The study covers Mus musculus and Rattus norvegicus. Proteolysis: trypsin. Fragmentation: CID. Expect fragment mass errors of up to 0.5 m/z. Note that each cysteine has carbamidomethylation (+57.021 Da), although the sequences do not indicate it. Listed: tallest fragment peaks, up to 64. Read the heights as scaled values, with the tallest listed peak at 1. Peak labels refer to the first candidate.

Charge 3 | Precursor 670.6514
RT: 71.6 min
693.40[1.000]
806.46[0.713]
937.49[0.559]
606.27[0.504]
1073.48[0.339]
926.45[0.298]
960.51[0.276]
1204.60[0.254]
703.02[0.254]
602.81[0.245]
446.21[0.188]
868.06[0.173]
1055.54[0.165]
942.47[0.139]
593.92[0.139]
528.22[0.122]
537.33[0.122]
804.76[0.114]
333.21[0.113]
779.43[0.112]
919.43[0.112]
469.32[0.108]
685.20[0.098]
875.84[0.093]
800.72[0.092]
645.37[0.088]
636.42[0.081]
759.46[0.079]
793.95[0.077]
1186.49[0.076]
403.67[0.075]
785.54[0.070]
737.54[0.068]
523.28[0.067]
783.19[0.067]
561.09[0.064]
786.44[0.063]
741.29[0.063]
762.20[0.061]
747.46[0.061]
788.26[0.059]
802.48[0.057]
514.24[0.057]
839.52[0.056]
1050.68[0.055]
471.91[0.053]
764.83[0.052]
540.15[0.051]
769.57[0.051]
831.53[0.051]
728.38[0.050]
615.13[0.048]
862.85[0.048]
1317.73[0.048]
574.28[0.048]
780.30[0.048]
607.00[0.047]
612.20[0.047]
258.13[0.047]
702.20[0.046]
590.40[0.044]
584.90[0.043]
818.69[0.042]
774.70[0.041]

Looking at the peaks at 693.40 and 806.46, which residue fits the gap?
Measured gap 113.06 versus residue mass 113.08: a match to leucine or isoleucine (L/I).

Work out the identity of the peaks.
258.13 is y2-H2O | 333.21 is y3 | 446.21 is b5 or y4 | 469.32 is y8²⁺ | 471.91 is b9-H2O²⁺ | 528.22 is b10-H2O²⁺ | 537.33 is b10²⁺ | 590.40 is y10²⁺ | 593.92 is b11-H2O²⁺ | 602.81 is b11²⁺ | 606.27 is y5 | 645.37 is y11-H2O²⁺ | 693.40 is y6 | 703.02 is b13²⁺ | 747.46 is y12²⁺ | 806.46 is y7 | 831.53 is b8 | 839.52 is b15²⁺ | 868.06 is b16²⁺ | 875.84 is y15²⁺ | 919.43 is y8-H2O | 926.45 is y16²⁺ | 937.49 is y8 | 942.47 is b9-H2O | 960.51 is b9 | 1050.68 is y9 | 1055.54 is b10-H2O | 1073.48 is b10 | 1204.60 is b11 | 1317.73 is b12

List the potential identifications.
SATGEAWQEIMLSCLGEK
Probability correct: 99%
Next best: none

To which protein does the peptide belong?
Voltage-dependent R-type calcium channel subunit alpha-1E (Cacna1e, Q61290, Mus musculus), residues 1662 to 1679; number of other genes with the same peptide: 1.